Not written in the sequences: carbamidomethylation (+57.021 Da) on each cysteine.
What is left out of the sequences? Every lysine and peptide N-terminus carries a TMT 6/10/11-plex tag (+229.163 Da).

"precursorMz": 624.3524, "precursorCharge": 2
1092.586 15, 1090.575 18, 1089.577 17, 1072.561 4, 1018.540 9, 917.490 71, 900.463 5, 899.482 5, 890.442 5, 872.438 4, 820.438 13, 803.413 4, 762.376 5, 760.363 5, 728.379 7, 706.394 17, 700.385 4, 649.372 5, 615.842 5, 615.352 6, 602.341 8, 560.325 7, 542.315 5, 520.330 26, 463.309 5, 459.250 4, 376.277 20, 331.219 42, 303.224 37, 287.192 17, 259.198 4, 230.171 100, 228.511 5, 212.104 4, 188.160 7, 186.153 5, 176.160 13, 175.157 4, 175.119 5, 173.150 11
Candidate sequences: {"TPNGEGSK": "99%"}
Modifications: only the fixed ones; Calculated monoisotopic mass: 1246.6923 Da; Explained intensity: 71%; Bond coverage: 7 of 7; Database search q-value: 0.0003; Organism: Saccharomyces cerevisiae; Precursor neutral mass: 1246.690 Da; Residues the ladder does not order: none
Peaks accounted for: {"212.10": "int. PN", "230.17": "intact tag", "303.22": "a1", "331.22": "b1", "376.28": "y1", "459.25": "y7^2+", "463.31": "y2", "520.33": "y3", "542.32": "b3", "615.35": "parent-H2O^2+", "615.84": "parent-NH3^2+", "649.37": "y4", "700.39": "a5", "706.39": "y5", "728.38": "b5", "803.41": "y6-NH3", "820.44": "y6", "872.44": "b7", "899.48": "y7-H2O", "900.46": "y7-NH3", "917.49": "y7"}

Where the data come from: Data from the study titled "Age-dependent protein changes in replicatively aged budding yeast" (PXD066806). Taxonomy: Saccharomyces cerevisiae. Sample conditions: strain: BY4743 (diploid); material: isolated nuclei. Digestion was done with trypsin. What were the spectra measured on? Q Exactive.